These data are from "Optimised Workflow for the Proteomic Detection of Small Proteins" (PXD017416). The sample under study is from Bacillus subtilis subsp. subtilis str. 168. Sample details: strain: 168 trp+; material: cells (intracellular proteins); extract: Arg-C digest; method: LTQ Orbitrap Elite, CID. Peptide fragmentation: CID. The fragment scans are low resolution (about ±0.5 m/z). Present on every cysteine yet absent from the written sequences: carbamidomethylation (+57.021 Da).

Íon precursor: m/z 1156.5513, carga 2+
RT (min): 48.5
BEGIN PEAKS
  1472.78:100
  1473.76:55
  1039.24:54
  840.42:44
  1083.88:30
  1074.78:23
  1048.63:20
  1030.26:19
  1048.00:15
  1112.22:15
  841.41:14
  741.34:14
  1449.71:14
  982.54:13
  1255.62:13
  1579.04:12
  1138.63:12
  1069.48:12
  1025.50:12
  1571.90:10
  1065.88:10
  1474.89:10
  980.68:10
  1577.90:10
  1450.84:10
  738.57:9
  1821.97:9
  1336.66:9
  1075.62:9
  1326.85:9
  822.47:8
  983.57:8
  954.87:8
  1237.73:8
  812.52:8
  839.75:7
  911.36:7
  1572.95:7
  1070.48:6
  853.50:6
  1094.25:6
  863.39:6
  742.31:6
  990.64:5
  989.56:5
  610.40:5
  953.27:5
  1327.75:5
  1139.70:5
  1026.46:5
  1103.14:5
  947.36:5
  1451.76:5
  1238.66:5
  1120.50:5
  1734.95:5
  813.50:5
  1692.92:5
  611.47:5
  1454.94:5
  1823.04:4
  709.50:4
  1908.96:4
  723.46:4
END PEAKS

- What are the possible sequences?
  DLGYEYVPAEKALQDESSVAGA (99%)

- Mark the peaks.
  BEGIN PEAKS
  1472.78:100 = y15
  1473.76:55 = y15 isotope
  1039.24:54 = b19-H2O^2
  840.42:44 = b7
  1083.88:30 = b20^2
  1074.78:23 = none
  1048.63:20 = none
  1030.26:19 = none
  1048.00:15 = b19^2
  1112.22:15 = b21^2
  841.41:14 = b7 isotope
  741.34:14 = b6
  1449.71:14 = b13
  982.54:13 = none
  1255.62:13 = none
  1579.04:12 = none
  1138.63:12 = none
  1069.48:12 = none
  1025.50:12 = none
  1571.90:10 = y16
  1065.88:10 = none
  1474.89:10 = none
  980.68:10 = none
  1577.90:10 = b14
  1450.84:10 = b13 isotope
  738.57:9 = none
  1821.97:9 = b16
  1336.66:9 = b12
  1075.62:9 = none
  1326.85:9 = none
  822.47:8 = b7-H2O
  983.57:8 = none
  954.87:8 = none
  1237.73:8 = a11
  812.52:8 = a7
  839.75:7 = none
  911.36:7 = none
  1572.95:7 = y16 isotope
  1070.48:6 = none
  853.50:6 = none
  1094.25:6 = none
  863.39:6 = y9
  742.31:6 = b6 isotope
  990.64:5 = b9-H2O
  989.56:5 = none
  610.40:5 = none
  953.27:5 = none
  1327.75:5 = none
  1139.70:5 = none
  1026.46:5 = none
  1103.14:5 = none
  947.36:5 = none
  1451.76:5 = none
  1238.66:5 = none
  1120.50:5 = b10-NH3
  1734.95:5 = y17
  813.50:5 = none
  1692.92:5 = b15
  611.47:5 = none
  1454.94:5 = none
  1823.04:4 = b16 isotope
  709.50:4 = none
  1908.96:4 = b17
  723.46:4 = b6-H2O
END PEAKS

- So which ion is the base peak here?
  Peak at m/z 1472.78, assigned y15: the last 15 residues (PAEKALQDESSVAGA), charge 1+.

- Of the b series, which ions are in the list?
  b6, b7, b12, b13, b14, b15, b16, b17, b19, b20 and b21.